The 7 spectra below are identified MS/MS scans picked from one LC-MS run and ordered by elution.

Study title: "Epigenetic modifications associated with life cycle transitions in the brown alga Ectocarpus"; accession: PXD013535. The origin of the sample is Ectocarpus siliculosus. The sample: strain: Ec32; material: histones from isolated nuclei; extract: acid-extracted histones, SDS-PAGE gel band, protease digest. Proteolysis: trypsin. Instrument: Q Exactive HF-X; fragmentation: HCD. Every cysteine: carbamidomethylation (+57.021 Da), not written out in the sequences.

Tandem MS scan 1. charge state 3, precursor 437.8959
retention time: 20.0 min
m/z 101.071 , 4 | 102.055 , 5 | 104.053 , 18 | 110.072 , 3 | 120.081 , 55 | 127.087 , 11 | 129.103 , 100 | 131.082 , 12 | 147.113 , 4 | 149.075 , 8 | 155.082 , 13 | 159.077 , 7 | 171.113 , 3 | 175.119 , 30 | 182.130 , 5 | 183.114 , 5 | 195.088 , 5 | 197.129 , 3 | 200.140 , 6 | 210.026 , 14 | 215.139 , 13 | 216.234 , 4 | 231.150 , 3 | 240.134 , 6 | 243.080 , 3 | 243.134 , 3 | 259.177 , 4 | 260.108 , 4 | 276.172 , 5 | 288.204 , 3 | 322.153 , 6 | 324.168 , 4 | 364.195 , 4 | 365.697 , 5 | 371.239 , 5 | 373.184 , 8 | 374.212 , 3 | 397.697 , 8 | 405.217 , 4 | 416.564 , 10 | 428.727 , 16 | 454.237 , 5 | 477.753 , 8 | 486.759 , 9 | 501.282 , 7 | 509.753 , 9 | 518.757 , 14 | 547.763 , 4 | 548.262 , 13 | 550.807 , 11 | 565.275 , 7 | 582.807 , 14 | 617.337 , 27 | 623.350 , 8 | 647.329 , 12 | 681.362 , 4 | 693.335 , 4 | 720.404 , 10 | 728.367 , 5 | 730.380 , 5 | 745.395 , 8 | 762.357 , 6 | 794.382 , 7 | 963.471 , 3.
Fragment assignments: {"y1": 175.119, "y4": 565.275, "y5": 693.335, "y6": 794.382, "y6++": 397.697, "y7++": 454.237, "y8++": 518.757, "y9++": 582.807, "b2": 276.172, "b3": 405.217, "b6++": 374.212, "y3-CH4SO": 373.184, "y4-CH4SO": 501.282, "y8-CH4SO++": 486.759, "y8-H2O++": 509.753, "y9-CH4SO++": 550.807, "b6-NH3": 730.380, "b6-NH3++": 365.697, "precursor-CH4SO+++": 416.564, "immonium Q": 101.071, "immonium E": 102.055, "immonium M": 104.053, "immonium F": 120.081}
ID: FKEITQKM(ox)DR 0.99
Modifications: oxidation on M8
Precursor error: +0.5 ppm
Protein: Elongation factor 1-alpha (EEF1A2, D7FZS6)
Observed mass: 1310.666 Da

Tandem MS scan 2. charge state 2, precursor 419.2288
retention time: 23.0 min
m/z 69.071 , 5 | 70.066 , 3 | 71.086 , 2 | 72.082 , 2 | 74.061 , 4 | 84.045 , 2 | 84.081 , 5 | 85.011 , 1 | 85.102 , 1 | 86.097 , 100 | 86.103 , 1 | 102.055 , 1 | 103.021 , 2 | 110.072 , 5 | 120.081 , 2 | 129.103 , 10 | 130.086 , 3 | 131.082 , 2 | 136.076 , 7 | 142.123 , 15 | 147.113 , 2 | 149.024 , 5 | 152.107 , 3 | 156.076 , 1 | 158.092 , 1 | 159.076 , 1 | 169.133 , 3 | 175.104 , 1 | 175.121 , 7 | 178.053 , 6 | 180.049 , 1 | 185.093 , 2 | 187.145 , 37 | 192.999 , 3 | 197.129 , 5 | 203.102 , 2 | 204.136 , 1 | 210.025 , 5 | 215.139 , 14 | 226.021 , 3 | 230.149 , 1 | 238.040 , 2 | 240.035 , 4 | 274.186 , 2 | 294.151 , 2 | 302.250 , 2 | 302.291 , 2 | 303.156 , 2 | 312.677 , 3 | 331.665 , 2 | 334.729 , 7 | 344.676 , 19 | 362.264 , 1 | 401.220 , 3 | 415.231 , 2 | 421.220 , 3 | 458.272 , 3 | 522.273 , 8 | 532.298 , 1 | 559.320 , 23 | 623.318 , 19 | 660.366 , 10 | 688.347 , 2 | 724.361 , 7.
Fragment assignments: {"y1": 175.121, "y2": 274.186, "y3": 421.220, "y4": 522.273, "y5": 623.318, "y6": 724.361, "b2": 215.139, "y1-NH3": 158.092, "y4-CH4SO": 458.272, "y5-CH4SO": 559.320, "y5-H2O++": 303.156, "y6-CH4SO": 660.366, "b2-H2O": 197.129, "a2": 187.145, "internal TT-H2O": 185.093, "internal TT": 203.102, "immonium V": 72.082, "immonium T": 74.061, "immonium L/I": 86.097}
ID: ITTTM(ox)VR 0.99
Modifications: oxidation on M5
Precursor error: +0.5 ppm
Protein: Large ribosomal subunit protein bL17c (Esi_0063_0061, D7G590)
Observed mass: 836.443 Da

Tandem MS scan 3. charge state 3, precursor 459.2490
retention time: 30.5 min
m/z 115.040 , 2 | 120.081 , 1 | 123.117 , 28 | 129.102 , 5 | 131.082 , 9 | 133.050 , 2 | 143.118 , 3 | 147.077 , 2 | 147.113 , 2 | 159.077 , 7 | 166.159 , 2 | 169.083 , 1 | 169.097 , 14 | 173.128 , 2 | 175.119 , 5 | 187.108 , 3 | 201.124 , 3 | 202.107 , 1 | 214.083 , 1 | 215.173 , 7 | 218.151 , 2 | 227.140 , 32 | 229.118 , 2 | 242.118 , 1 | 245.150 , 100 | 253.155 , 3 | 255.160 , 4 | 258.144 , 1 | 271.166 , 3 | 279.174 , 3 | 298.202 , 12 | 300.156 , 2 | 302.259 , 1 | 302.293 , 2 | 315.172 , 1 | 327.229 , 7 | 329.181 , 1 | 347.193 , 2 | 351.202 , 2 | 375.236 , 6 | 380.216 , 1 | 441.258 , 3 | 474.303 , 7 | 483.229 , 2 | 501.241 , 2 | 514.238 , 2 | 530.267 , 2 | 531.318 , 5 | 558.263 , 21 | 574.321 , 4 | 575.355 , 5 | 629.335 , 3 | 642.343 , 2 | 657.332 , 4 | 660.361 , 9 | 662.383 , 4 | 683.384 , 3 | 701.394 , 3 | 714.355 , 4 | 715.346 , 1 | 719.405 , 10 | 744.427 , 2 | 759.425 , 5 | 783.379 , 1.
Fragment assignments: {"y1": 175.119, "y3": 375.236, "y4": 474.303, "y5": 575.355, "y6": 662.383, "y7": 719.405, "b5": 501.241, "b6": 558.263, "b7": 657.332, "b8": 714.355, "y5-H2O++": 279.174, "y7-H2O": 701.394, "y7-H2O++": 351.202, "b5-H2O": 483.229, "b5-H2O++": 242.118, "b9-H2O": 783.379, "a6": 530.267, "a7": 629.335, "internal TGV": 258.144}
ID: RGEGTGVGSTVSLR 0.99
Modifications: none
Precursor error: +2.6 ppm
Protein: Uncharacterized protein (Esi_0008_0242, D7G778)
Observed mass: 1374.725 Da

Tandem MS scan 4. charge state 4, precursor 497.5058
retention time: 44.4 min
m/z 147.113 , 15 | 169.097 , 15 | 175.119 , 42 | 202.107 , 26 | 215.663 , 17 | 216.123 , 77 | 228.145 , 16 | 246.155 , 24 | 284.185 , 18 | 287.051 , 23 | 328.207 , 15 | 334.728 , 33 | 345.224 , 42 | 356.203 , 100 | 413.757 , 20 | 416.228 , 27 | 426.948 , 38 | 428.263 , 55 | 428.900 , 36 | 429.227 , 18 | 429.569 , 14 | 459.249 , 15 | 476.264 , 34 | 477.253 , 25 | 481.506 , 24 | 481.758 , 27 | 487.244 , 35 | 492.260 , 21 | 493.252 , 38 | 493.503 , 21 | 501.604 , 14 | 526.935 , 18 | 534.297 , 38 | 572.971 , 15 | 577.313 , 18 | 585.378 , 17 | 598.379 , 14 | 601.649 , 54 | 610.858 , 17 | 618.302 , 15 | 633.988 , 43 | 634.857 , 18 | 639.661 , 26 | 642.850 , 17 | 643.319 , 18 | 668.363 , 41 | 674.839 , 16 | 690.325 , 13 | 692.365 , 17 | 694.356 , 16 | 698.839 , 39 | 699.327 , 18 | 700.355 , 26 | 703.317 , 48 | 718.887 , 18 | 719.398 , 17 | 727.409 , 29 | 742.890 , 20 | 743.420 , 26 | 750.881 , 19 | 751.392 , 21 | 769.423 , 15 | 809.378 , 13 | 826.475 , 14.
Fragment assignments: {"y1": 175.119, "y2": 246.155, "y3": 345.224, "y4": 492.260, "y10++": 642.850, "y10+++": 428.900, "y11++": 700.355, "y12++": 750.881, "b2": 228.145, "b3": 356.203, "b4": 487.244, "b6": 703.317, "b11++": 698.839, "y4-CH4SO": 428.263, "y11-CH4SO++": 668.363, "y12-CH4SO++": 718.887, "b11-NH3++": 690.325, "a3": 328.207, "a4": 459.249, "precursor-CH4SO++++": 481.506, "precursor-NH3++++": 493.252, "precursor-CH4SO++++ isotope": 481.758, "precursor-NH3++++ isotope": 493.503}
ID: RAQMTDFDRFKVM(ox)VAR 0.99
Modifications: oxidation on M13
Precursor error: +0.7 ppm
Protein: Large ribosomal subunit protein eL14 domain-containing protein (Esi_0118_0023, D7FI71)
Observed mass: 1985.994 Da

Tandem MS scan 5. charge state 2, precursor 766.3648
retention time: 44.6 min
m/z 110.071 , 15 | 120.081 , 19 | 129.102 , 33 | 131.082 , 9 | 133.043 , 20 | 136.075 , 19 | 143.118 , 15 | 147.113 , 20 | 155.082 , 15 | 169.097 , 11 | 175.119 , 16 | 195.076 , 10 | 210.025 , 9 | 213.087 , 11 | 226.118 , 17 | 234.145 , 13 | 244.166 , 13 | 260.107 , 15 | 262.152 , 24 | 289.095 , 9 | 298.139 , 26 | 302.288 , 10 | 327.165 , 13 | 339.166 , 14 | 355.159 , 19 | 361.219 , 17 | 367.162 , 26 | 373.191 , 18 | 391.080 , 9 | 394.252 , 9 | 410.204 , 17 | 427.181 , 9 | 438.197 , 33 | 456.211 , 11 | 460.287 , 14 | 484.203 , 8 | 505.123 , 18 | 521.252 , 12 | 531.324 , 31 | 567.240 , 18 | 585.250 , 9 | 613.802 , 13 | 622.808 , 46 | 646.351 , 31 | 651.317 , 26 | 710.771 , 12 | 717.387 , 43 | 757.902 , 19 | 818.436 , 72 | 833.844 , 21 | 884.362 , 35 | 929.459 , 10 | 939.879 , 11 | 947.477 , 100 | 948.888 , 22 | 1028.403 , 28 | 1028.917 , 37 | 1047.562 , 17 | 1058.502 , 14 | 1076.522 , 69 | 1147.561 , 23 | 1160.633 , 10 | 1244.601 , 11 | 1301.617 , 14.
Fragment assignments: {"y2": 262.152, "y3": 361.219, "y4": 460.287, "y5": 531.324, "y6": 646.351, "y7": 717.387, "y8": 818.436, "y9": 947.477, "y10": 1076.522, "y11": 1147.561, "y12": 1244.601, "y12++": 622.808, "y13++": 651.317, "b5": 456.211, "b6": 585.250, "y9-H2O": 929.459, "y10-H2O": 1058.502, "y12-H2O++": 613.802, "b2-H2O": 213.087, "b4-H2O": 367.162, "b5-H2O": 438.197, "b6-H2O": 567.240, "internal GP": 155.082, "internal PA": 169.097, "internal GPA": 226.118, "internal PAE": 298.139, "internal TGPA": 327.165, "internal GPAE": 355.159, "internal PAEE": 427.181}
ID: ETGPAEETADAVVRS 0.99
Modifications: none
Precursor error: -0.7 ppm
Protein: Uncharacterized protein (Esi_0081_0070, D8LTA2)
Observed mass: 1530.715 Da

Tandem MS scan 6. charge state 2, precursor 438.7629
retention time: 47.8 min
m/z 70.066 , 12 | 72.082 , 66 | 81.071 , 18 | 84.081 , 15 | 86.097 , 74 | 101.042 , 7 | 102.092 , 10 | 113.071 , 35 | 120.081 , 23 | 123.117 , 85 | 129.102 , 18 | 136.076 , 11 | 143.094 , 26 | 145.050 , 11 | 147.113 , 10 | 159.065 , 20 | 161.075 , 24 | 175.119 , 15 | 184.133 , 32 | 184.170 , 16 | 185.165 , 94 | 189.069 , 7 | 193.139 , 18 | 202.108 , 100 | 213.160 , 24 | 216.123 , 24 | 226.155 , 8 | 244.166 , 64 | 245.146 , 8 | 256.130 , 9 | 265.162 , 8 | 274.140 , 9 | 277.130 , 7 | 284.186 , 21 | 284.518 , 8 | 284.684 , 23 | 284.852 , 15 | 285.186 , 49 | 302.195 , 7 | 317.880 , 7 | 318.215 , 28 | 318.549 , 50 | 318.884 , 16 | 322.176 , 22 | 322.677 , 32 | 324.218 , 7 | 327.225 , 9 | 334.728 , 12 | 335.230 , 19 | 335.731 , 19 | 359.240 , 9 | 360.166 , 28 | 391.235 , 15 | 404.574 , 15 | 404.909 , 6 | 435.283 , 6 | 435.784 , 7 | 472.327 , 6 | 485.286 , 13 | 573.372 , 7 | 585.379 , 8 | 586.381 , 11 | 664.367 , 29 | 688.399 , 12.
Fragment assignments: {"y1": 147.113, "y2": 244.166, "y3": 391.235, "y6": 664.367, "b2": 213.160, "y1-H2O": 129.102, "y2-H2O": 226.155, "a2": 185.165, "internal SSV-H2O": 256.130, "internal SSV": 274.140, "immonium P": 70.066, "immonium V": 72.082, "immonium K-NH3": 84.081, "immonium L/I": 86.097, "immonium F": 120.081}
ID: VLSSVFPK 0.99
Modifications: none
Precursor error: -0.5 ppm
Protein: Uncharacterized protein (Esi_0231_0015, D7FSC2)
Observed mass: 875.511 Da

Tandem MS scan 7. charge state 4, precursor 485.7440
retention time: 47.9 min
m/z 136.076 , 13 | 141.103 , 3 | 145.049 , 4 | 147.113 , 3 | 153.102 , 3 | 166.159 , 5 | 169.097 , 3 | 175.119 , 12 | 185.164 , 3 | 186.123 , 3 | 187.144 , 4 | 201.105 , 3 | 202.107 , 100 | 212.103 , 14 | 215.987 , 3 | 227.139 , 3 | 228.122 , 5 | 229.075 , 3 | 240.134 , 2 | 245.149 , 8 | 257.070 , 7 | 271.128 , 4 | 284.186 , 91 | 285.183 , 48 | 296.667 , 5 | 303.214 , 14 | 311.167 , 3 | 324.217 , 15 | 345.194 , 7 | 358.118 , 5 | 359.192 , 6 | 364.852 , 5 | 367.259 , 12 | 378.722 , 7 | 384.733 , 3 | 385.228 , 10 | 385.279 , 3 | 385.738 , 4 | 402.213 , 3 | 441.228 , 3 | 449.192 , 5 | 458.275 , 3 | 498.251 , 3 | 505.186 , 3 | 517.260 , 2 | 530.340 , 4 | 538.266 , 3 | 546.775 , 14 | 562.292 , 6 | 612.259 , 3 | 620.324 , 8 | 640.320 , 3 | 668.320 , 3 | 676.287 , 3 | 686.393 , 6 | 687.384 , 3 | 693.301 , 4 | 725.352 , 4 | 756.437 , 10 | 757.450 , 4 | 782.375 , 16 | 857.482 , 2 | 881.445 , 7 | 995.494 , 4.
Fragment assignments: {"y1": 175.119, "y2": 303.214, "y4+++": 169.097, "y5": 562.292, "y6": 725.352, "y7": 782.375, "y8": 881.445, "y8++": 441.228, "y9": 995.494, "y9++": 498.251, "y10++": 546.775, "y10+++": 364.852, "b5": 620.324, "b6++": 359.192, "y10-NH3++": 538.266, "immonium Y": 136.076}
ID: FK(me)GCLPMPNVGYGSDKR 0.99
Modifications: methylation on K2
Precursor error: +1.3 ppm
Protein: Ribosomal protein L32 (Esi_0082_0012, D8LTG6)
Observed mass: 1938.947 Da